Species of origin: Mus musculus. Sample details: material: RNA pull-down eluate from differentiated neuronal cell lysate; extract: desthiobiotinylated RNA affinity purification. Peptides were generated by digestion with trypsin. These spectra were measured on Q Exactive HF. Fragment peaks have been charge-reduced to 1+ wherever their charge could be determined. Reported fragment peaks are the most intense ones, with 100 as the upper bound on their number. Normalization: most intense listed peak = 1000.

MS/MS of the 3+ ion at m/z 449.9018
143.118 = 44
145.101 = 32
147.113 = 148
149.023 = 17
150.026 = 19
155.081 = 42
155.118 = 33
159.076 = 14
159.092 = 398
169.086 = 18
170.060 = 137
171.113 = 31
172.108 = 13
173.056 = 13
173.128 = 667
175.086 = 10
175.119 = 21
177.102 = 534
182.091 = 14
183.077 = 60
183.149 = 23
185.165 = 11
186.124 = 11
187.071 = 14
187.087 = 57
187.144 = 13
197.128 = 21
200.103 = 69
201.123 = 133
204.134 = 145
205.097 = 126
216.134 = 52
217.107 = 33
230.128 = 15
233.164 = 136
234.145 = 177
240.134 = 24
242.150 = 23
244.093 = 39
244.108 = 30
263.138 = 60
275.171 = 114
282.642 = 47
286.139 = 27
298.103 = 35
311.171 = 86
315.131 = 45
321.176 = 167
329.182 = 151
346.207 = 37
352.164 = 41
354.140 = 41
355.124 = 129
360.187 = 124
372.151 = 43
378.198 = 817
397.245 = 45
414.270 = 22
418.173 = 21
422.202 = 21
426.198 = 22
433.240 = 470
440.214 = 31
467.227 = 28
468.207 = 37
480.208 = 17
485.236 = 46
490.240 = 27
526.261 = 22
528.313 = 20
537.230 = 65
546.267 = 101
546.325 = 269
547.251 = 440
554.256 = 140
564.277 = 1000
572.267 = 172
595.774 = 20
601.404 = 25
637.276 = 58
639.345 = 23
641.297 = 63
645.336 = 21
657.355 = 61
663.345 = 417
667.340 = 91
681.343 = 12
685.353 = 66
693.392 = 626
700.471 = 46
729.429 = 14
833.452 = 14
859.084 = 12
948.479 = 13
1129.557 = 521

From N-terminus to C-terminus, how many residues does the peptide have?
Its length is 13 residues.

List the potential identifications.
SIQADGLVWGSSK
Match probability: 99%

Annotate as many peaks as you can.
GL-CO internal = 143.118, y1 = 147.113, AD-CO internal = 159.076, imm. W = 159.092, GL internal = 171.113, QA-CO internal = 172.108, DG internal = 173.056, a2 = 173.128, AD internal = 187.071, QA internal = 200.103, b2 = 201.123, y2-H2O = 216.134, y2 = 234.145, IQ internal = 242.150, ADG internal = 244.093, WG internal = 244.108, y5++ = 282.642, DGL internal = 286.139, b3-H2O = 311.171, QAD internal = 315.131, y3 = 321.176, b3 = 329.182, y4-H2O = 360.187, QADG internal = 372.151, y4 = 378.198, WGSS internal = 418.173, y5-H2O = 546.267, y5-NH3 = 547.251, b6-H2O = 554.256, y5 = 564.277, b6 = 572.267, y6-H2O = 645.336, a7 = 657.355, y6 = 663.345, b7-H2O = 667.340, b7 = 685.353, y8 = 833.452, y9 = 948.479, y11-H2O = 1129.557

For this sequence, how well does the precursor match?
Since the calculated m/z is 449.9016, the error works out to +0.4 ppm.